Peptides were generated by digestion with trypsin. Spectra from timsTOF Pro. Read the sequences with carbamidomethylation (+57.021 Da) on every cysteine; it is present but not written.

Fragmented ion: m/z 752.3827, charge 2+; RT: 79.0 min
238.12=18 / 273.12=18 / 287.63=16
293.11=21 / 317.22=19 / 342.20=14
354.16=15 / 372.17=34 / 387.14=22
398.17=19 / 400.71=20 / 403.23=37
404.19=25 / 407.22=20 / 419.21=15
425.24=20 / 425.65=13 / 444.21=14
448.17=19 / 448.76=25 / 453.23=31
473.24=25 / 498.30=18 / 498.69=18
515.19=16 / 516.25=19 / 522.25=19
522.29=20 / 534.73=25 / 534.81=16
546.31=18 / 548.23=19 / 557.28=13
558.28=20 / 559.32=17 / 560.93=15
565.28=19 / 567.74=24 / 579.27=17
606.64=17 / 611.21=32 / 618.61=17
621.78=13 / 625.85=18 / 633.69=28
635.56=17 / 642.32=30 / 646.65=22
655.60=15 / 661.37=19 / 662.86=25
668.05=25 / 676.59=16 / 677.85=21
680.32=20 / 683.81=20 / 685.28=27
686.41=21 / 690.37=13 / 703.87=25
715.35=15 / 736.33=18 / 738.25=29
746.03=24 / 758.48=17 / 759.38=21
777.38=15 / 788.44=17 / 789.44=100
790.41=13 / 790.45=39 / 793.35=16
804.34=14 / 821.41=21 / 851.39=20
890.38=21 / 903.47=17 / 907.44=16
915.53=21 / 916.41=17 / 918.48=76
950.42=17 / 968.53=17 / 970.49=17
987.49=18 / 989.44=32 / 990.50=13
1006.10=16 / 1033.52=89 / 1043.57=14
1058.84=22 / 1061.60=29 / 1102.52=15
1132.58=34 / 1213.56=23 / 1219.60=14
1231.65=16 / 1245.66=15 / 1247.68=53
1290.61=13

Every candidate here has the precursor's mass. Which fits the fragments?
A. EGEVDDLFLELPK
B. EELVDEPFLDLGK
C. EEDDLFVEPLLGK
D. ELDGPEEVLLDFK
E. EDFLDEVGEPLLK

B. Matching b and y ions: 0 for A, 7 for B, 2 for C, 1 for D and 0 for E.

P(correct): 99%
Peak labels: 317.22: y_3, 789.44: y_7, 918.48: y_8, 1033.52: y_9, 1132.58: y_10, 1245.66: y_11, 372.17: b_3, 558.28: y_10-NH3^2, 354.16: b_3-H2O, 453.23: b_4-H2O